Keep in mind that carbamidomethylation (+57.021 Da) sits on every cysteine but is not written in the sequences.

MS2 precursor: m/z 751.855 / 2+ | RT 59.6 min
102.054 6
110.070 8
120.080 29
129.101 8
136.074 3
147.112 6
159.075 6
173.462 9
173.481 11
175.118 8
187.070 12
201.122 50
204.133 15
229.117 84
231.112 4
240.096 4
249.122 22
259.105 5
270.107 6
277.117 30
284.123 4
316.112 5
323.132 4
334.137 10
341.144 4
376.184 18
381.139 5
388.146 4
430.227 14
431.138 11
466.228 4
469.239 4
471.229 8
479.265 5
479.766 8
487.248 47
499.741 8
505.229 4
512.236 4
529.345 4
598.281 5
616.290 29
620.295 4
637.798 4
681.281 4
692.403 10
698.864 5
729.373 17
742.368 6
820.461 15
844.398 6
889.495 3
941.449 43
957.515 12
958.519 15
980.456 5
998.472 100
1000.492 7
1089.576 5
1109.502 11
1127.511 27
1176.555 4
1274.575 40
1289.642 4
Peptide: VEFEGPDIEGPEGK
Match confidence: high, 99%
PTMs: none | Molecular formula: C66H99N15O25 | Theoretical neutral mass: 1501.6937 Da | Explained intensity: 78% | Protein: Neuroblast differentiation-associated AHNAK isoform X1 (ROHU_014471, A0A498NSX2) | Location: 1075-1088 | Organism: Labeo rohita | Observed mass: 1501.695 Da | Residues the ladder does not order: V1-E2, P11-E12
Labelled peaks:
| m/z | ion |
|---|---|
| 147.112 | y1 |
| 204.133 | y2 |
| 430.227 | y4 |
| 487.248 | y5 |
| 616.290 | y6 |
| 729.373 | y7 |
| 844.398 | y8 |
| 941.449 | y9 |
| 471.229 | y9²⁺ |
| 998.472 | y10 |
| 499.741 | y10²⁺ |
| 1127.511 | y11 |
| 1274.575 | y12 |
| 637.798 | y12²⁺ |
| 229.117 | b2 |
| 376.184 | b3 |
| 505.229 | b4 |
| 129.101 | y1-H2O |
| 469.239 | y5-H2O |
| 598.281 | y6-H2O |
| 980.456 | y10-H2O |
| 1109.502 | y11-H2O |
| 201.122 | a2 |
| 159.075 | internal EG-CO |
| 187.070 | internal EG |
| 249.122 | internal EF-CO |
| 259.105 | internal EF-H2O |
| 270.107 | internal GPD |
| 277.117 | internal EF |
| 284.123 | internal EGP |
| 334.137 | internal FEG |
| 341.144 | internal GPEG |
| 512.236 | internal PDIEG |
| 102.054 | Imm-E |
| 120.080 | Imm-F |

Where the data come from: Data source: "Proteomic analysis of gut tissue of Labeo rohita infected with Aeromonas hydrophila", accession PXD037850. This sample is of Labeo rohita origin. Sample details: material: intestine tissue; treatment: vehicle (PBS injection); time: 48 hours post infection. Cleavage enzyme: trypsin. Instrument = Orbitrap Fusion; fragmentation = HCD.